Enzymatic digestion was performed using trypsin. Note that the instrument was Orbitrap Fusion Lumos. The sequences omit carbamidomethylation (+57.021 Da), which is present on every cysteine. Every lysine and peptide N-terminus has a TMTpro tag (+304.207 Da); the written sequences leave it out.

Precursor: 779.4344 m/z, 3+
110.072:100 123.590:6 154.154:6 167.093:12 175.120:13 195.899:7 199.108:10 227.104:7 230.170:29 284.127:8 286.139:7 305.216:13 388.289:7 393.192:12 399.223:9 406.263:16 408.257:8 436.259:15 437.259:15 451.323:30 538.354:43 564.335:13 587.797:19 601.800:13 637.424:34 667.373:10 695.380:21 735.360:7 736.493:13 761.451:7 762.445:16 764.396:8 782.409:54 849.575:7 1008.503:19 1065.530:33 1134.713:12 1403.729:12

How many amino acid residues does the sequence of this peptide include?
17 residues in total.

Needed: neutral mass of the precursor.
Neutral mass = 3 × (m/z − 1.00728) = 2335.281 Da.

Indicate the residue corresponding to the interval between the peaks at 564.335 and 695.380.
The gap equals 131.045 and corresponds to methionine (M), which has a residue mass of 131.040.

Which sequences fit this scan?
1. TTGMSPEGHPTSLVVSK, probability 0.99

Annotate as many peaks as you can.
110.072 (Imm-H); 782.409 (b5); 538.354 (y2); 637.424 (y3); 1065.530 (b8); 451.323 (y1); 695.380 (b4); 1008.503 (b7); 406.263 (b1); 305.216 (cleaved tag); 564.335 (b3); 601.800 (b9²⁺); 736.493 (y4); 393.192 (internal-GHPT); 1134.713 (y8); 199.108 (internal-PT); 284.127 (internal-PEG); 764.396 (b5-H2O); 227.104 (internal-PE); 849.575 (y5); 735.360 (b12-H2O²⁺)

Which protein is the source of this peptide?
Protein FAM234B (Fam234b, Q8BYI8), residues 565 to 581.

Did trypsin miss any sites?
None present.

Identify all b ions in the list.
b1, b3, b4, b5, b7, b8 and b9.

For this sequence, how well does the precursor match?
The error is +4.7 ppm, given a calculated m/z of 779.4307.